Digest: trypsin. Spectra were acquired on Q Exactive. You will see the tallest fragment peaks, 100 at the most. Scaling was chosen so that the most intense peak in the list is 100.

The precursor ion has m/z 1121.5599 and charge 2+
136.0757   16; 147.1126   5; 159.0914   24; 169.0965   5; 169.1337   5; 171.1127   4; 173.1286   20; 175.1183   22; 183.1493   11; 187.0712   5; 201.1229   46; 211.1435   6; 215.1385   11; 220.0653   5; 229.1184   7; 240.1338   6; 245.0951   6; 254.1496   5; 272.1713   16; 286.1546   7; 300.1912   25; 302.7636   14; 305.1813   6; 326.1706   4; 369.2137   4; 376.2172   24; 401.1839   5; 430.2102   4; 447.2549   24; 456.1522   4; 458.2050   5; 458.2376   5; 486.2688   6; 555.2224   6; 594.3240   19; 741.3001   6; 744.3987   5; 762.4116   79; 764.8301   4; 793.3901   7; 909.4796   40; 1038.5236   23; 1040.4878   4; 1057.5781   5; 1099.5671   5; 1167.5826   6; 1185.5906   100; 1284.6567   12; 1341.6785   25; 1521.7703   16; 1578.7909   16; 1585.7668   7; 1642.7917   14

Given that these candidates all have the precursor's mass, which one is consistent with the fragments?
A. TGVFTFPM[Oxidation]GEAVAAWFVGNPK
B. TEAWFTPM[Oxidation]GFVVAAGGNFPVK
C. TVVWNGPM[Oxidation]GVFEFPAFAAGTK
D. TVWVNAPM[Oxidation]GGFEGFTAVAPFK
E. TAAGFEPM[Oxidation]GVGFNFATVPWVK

C; TVVWNGPM[Oxidation]GVFEFPAFAAGTK. The number of matched b and y ions is 1 for A, 1 for B, 17 for C, 4 for D and 1 for E.

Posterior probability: 99%
Marked peaks: {"y1": 147.11, "imm(W)": 159.09, "int. PA": 169.10, "a2": 173.13, "b2": 201.12, "int. PM[Oxidation]": 245.10, "int. VW": 286.15, "b3": 300.19, "y3": 305.18, "y4": 376.22, "int. PM[Oxidation]GV": 401.18, "y5": 447.25, "int. PAFAA": 458.24, "b4": 486.27, "y6": 594.32, "y8-H2O": 744.40, "y8": 762.41, "y15^2+": 793.39, "y9": 909.48, "y10": 1038.52, "b10-NH3": 1040.49, "y11-H2O": 1167.58, "y11": 1185.59, "y12": 1284.66, "y13": 1341.68, "y15-CH4SO": 1521.77, "y16-CH4SO": 1578.79, "y15": 1585.77, "y16": 1642.79}